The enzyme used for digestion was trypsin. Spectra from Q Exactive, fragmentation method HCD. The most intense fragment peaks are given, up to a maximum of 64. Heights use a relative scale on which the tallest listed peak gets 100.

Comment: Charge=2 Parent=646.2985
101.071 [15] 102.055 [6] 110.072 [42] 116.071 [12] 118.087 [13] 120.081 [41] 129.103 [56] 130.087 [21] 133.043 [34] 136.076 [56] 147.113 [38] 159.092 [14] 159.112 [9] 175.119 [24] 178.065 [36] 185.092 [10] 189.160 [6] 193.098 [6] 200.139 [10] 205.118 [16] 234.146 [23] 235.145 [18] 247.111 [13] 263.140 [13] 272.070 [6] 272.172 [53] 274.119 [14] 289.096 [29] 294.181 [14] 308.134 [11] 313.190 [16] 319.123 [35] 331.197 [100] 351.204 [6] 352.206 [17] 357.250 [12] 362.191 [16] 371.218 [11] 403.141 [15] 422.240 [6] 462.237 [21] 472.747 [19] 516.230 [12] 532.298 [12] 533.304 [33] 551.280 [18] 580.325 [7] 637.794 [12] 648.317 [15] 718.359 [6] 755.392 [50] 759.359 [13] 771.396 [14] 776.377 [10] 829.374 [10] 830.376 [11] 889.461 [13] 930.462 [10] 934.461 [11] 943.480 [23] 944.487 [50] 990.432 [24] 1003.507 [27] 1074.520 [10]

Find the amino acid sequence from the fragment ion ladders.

Precursor record: m/z 646.2985 | charge 2+ | neutral mass 1290.582 Da.

From a start of water plus a proton (19.018), the y ions read from the C-terminal end:
y1 147.113: +128.095 = K
y2 234.146: +87.033 = S
y3 331.197: +97.051 = P
y4 462.237: +131.040 = M
y5 648.317: +186.080 = W
y6 776.377: +128.060 = Q
y7 889.461: +113.084 = L/I
y8 1003.507: +114.046 = N
Gap between the last y ion and the whole peptide (MH+): 288.08 = maybe C(+57.02) + Q; order not shown

The b series is read from the N-terminus and starts from a proton (1.007):
b2 289.096: +288.089 = maybe C(+57.02) + Q; order not shown
b3 403.141: +114.045 = N
b4 516.230: +113.089 = L/I
b6 830.376: +314.146 = maybe Q + W; order not shown

These steps get as far as [288.089]NLQWMPSK, leaving the gaps open. Each L may be isoleucine.

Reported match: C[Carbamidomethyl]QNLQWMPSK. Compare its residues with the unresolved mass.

288.089: C[Carbamidomethyl]Q, 288.089 by calculation
Total: 1290.585 Da calculated, 1290.582 Da from the precursor.

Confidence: 99%
Fragment assignments:
147.113  y1
234.146  y2
331.197  y3
462.237  y4
648.317  y5
776.377  y6
889.461  y7
1003.507  y8
289.096  b2
403.141  b3
516.230  b4
830.376  b6
129.103  y1-H2O
130.087  y1-NH3
313.190  y3-H2O
759.359  y6-NH3
272.070  b2-NH3
133.043  a1
637.794  precursor-NH3++
101.071  immonium Q
159.092  immonium W